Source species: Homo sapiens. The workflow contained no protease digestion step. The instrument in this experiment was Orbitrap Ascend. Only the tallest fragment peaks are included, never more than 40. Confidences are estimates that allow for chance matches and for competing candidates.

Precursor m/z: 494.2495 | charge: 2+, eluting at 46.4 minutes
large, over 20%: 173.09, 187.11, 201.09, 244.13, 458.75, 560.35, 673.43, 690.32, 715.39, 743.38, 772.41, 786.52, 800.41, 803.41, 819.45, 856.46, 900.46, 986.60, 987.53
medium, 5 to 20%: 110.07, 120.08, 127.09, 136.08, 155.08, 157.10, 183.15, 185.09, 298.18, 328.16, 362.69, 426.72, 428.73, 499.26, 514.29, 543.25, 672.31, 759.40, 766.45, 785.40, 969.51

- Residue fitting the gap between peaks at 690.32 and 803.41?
  The residue mass of leucine or isoleucine (L/I) is 113.08, which matches the gap of 113.09.

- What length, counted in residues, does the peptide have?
  Its length is 9 residues.

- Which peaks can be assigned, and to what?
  {"110.07": "Imm-H", "120.08": "Imm-F", "157.10": "a2", "173.09": "y2-H2O", "185.09": "b2", "298.18": "b3", "328.16": "y3", "543.25": "y5", "672.31": "y6-H2O", "690.32": "y6", "785.40": "y7-H2O", "803.41": "y7", "900.46": "y8"}

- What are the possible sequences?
  SPLFSQHTA
Estimated confidence: very high

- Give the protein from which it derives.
  Pre-rRNA-processing protein TSR1 homolog (TSR1, Q2NL82), residues 626 to 634.